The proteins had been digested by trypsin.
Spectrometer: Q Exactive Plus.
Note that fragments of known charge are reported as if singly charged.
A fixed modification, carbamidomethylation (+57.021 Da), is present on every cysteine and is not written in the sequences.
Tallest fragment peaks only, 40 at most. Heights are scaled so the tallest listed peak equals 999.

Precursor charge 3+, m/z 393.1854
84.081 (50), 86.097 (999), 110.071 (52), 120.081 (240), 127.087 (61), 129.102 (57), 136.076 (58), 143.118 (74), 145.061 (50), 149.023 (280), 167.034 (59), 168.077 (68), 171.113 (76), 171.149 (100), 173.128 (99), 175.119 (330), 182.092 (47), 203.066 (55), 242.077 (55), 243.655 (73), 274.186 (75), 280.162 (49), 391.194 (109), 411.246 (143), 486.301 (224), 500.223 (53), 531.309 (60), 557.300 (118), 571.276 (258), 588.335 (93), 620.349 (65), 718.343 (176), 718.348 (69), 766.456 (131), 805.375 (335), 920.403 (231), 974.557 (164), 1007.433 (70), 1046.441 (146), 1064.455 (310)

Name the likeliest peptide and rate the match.
LGSDSFCHVR (confident)

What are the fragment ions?
imm. L/I (86.097) | imm. H (110.071) | imm. F (120.081) | a2+ (143.118) | internal GS (145.061) | b2+ (171.113) | y1+ (175.119) | internal SD (203.066) | y2+ (274.186) | y3+ (411.246) | y4+ (571.276) | y5+ (718.343) | y6+ (805.375) | y7+ (920.403) | y8+ (1007.433) | y9-H2O+ (1046.441) | y9+ (1064.455)